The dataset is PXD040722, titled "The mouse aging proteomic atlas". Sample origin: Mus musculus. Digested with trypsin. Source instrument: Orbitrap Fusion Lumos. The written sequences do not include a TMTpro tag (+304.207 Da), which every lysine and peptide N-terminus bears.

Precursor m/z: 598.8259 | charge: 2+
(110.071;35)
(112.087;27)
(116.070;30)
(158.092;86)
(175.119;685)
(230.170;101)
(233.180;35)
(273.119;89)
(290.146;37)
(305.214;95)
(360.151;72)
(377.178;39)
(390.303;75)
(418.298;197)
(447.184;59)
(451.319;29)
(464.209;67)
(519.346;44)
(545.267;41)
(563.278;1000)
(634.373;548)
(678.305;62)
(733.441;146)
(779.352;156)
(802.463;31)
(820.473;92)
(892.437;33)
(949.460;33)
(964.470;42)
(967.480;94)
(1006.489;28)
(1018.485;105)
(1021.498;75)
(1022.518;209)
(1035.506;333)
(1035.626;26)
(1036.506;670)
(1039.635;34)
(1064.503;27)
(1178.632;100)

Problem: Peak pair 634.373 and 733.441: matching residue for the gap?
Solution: For a gap of 99.068, the match is valine (V), with residue mass 99.068.

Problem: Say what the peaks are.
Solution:
112.087  imm R-NH3
158.092  y1-NH3
175.119  y1
273.119  y2-NH3
290.146  y2
305.214  intact tag
360.151  y3-NH3
377.178  y3
390.303  a1
418.298  b1
447.184  y4-NH3
464.209  y4
519.346  b2
545.267  y5-H2O
563.278  y5
634.373  b3
678.305  y6
733.441  b4
779.352  y7
802.463  b5-H2O
820.473  b5

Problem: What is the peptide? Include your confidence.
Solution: ITDVSSDR
Conf.: 0.99
Close rivals: none close

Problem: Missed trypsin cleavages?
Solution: Count: 0.

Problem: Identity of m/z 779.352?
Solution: That peak, m/z 779.352, is y7: the last 7 residues (TDVSSDR), charge 1+.